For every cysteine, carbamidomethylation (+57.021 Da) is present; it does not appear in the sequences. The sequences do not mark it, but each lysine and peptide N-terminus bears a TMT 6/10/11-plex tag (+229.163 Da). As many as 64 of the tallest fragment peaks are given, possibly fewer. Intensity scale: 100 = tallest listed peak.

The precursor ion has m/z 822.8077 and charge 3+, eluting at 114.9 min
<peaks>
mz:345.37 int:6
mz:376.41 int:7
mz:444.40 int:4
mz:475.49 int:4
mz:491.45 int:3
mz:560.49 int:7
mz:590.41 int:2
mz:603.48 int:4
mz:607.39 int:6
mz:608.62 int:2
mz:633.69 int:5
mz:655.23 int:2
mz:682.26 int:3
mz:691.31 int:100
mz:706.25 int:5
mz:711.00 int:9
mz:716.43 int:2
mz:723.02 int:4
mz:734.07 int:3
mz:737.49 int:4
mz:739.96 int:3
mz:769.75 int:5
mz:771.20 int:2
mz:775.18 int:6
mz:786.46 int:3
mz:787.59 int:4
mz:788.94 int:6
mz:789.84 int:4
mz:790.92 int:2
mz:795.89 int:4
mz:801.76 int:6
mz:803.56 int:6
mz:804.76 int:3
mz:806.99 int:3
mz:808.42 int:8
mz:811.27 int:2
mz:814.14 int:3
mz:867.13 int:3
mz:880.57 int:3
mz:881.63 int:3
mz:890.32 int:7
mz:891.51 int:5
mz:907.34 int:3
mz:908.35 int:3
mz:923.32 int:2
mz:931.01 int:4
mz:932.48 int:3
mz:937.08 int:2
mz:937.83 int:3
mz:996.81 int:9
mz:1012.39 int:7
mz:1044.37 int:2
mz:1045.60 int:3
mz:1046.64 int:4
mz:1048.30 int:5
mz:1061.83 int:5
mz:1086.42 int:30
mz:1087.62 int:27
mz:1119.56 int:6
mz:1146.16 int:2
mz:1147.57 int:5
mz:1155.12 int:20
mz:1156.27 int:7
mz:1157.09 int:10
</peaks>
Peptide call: DVYVDSKDPVSSLQVK, probability 99%
Bonds covered: 8 of 15
Source protein: NADH dehydrogenase [ubiquinone] 1 alpha subcomplex assembly factor 4 (NDUFAF4, Q9P032)
Location: 67-82
Protein's organism: Homo sapiens
Measured neutral mass: 2465.401 Da
Marked peaks: y1 at 376.41, y2 at 475.49, y3 at 603.48, y4 at 716.43, y8 at 1086.42, y15(2+) at 1061.83, b1 at 345.37, b2 at 444.40, b3 at 607.39, b8(2+) at 691.31, b14(2+) at 996.81

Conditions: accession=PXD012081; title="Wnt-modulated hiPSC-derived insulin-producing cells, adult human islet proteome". organism=Homo sapiens. The sample was digested using trypsin. Instrument: Orbitrap Fusion; fragmentation: CID. Fragment masses are of low resolution, good to about 0.5 m/z.